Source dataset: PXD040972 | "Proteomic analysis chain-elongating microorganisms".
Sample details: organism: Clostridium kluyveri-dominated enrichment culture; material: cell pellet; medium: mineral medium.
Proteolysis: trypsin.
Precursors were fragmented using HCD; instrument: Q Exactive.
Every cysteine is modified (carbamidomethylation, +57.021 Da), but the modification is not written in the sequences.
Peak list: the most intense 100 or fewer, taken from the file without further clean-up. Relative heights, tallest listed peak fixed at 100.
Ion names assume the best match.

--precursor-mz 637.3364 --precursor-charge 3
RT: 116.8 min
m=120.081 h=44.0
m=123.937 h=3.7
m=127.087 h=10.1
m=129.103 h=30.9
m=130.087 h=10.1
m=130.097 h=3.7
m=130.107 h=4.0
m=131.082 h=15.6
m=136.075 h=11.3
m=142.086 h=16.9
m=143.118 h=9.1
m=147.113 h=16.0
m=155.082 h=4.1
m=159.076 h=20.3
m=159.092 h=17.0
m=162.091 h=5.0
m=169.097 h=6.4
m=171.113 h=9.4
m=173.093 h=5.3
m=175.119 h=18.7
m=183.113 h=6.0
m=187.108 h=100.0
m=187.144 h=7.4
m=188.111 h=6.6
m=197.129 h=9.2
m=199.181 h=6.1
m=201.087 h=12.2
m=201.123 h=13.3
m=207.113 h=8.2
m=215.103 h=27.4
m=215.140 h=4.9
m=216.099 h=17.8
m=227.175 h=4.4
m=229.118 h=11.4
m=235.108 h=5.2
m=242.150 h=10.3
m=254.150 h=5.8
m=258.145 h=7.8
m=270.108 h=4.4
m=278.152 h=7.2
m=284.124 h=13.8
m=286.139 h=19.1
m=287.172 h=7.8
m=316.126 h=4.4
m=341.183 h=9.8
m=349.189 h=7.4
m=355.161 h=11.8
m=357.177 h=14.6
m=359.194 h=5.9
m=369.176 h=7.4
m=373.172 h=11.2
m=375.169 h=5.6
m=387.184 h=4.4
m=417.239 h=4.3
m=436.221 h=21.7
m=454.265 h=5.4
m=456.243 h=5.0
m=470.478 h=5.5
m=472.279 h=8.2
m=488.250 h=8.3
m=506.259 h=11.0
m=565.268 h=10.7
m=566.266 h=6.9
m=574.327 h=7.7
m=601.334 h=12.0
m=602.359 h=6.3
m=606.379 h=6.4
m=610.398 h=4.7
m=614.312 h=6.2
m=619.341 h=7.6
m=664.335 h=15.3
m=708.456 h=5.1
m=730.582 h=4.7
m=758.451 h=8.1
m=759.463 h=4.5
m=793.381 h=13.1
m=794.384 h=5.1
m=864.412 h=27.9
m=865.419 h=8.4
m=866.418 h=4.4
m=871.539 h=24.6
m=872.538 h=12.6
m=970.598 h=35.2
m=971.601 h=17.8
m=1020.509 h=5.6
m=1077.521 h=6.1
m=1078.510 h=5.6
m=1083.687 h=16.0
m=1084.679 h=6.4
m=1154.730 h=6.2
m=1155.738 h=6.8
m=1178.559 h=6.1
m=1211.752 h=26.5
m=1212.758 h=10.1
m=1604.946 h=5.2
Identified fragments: 120.08 imm F | 129.10 y1-H2O | 130.09 y1-NH3 | 130.11 y1-H2O 13C | 147.11 y1 | 207.11 a2 | 216.10 internal TGG | 235.11 b2 | 278.15 y2 | 349.19 y3 | 357.18 internal GVAE | 359.19 internal SGTL | 375.17 b4-H2O | 387.18 internal VESA | 436.22 y4 | 488.25 b5-H2O | 506.26 b5 | 565.27 y5 | 566.27 y5 13C | 601.33 b6-H2O | 619.34 b6 | 664.34 y6 | 793.38 y7 | 794.38 y7 13C | 864.41 y8 | 865.42 y8 13C | 866.42 y8 13C2 | 1020.51 y10 | 1077.52 y11 | 1178.56 y12
Assignment: FSGTLIITGGVAEVESAMK
Assignment confidence: firm, 99%
Lower-ranked matches: -
Mods: none; Elemental formula: C84H140N20O28S; Calculated mass: 1908.9867 Da; Intensity explained: 32%